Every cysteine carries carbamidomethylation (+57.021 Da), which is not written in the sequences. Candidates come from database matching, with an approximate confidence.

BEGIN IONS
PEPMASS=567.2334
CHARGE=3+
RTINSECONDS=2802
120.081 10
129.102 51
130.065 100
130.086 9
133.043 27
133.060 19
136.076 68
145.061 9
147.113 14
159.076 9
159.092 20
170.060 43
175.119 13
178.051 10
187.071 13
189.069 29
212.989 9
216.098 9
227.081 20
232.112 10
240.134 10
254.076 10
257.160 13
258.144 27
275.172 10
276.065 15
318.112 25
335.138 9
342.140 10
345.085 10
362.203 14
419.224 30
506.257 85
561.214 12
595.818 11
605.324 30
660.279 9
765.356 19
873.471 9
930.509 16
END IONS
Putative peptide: MGEWGVDCCVSGSQK, confident
Elemental formula: C68H106N20O25S3; Monoisotopic mass: 1698.6800 Da; Precursor error: -1.0 ppm; Matched intensity: 49%; Neutral mass: 1698.678 Da
Interpreted peaks: y5 (506.257), y1-H2O (129.102), y6 (605.324), y4 (419.224), b2 (189.069), imm C(cam) (133.043), y2-NH3 (258.144), b3 (318.112), imm W (159.092), y7 (765.356), y1 (147.113), y3 (362.203), y2-H2O (257.160), b5 (561.214), y2 (275.172), b6 (660.279), y1-NH3 (130.086)

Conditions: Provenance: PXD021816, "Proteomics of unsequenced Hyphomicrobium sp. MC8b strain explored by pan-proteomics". This sample is of Hyphomicrobium sp. MC8b origin. The protease used was trypsin. The spectra were recorded on Q Exactive HF.